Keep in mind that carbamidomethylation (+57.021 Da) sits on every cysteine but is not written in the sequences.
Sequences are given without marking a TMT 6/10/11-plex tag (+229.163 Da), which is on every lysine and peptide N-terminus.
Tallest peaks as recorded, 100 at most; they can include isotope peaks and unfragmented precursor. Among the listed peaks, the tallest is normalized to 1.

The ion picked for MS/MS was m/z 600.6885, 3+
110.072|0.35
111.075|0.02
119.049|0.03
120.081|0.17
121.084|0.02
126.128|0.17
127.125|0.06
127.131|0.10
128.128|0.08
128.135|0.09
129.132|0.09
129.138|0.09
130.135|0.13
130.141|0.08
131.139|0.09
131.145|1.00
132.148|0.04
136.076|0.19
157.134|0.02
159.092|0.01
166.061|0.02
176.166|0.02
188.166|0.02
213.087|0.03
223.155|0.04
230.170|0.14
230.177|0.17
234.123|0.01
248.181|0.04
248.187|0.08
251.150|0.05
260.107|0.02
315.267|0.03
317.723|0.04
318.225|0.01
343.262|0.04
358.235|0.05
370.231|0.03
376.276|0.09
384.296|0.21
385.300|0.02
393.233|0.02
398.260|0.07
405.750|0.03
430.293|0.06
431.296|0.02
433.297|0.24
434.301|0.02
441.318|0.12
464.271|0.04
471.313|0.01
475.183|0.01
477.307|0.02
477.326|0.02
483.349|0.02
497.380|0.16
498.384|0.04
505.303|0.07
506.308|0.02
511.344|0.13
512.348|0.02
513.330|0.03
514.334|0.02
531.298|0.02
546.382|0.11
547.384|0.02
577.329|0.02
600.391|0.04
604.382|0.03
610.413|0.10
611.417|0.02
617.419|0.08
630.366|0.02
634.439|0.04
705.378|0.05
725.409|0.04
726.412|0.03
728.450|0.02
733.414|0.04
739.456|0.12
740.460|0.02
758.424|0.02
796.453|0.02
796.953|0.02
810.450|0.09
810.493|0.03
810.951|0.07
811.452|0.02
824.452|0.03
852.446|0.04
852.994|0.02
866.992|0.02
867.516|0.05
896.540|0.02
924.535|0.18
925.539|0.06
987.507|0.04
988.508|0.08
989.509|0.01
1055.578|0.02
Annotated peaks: 376.276 -> y1, 433.297 -> y2, 546.382 -> y3, 617.419 -> y4, 531.298 -> y9(2+), 398.260 -> b2, 511.344 -> b3, 610.413 -> b4, 739.456 -> b5, 810.493 -> b6, 867.516 -> b7, 924.535 -> b8, 1055.578 -> b9, 728.450 -> y5-NH3, 483.349 -> a3, 896.540 -> a8, 230.170 -> cleaved tag, 126.128 -> reporter ion, 127.125 -> reporter ion, 127.131 -> reporter ion, 128.128 -> reporter ion, 128.135 -> reporter ion, 129.132 -> reporter ion, 129.138 -> reporter ion, 130.135 -> reporter ion, 130.141 -> reporter ion, 131.139 -> reporter ion, 131.145 -> reporter ion, 132.148 -> reporter ion iso1, 434.301 -> y2 iso1, 512.348 -> b3 iso1, 547.384 -> y3 iso1, 611.417 -> b4 iso1, 740.460 -> b5 iso1, 925.539 -> b8 iso1
Candidates, best first: {"PAIVEAGGMQALGK": "99%"}
Modified residues: only the fixed ones
Molecular formula: C74[13C]8H140N18[15N]2O22S
Calculated mass: 1799.0381 Da
Precursor mass error: +3.1 ppm
Intensity explained: 53%
Protein: Junction plakoglobin (JUP, P14923)
Protein's organism: Homo sapiens
Neutral mass: 1799.044 Da

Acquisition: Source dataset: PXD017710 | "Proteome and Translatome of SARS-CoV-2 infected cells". The sample was obtained from Homo sapiens. Proteolysis was carried out with trypsin. The spectra come from Q Exactive HF, and fragmentation was by HCD.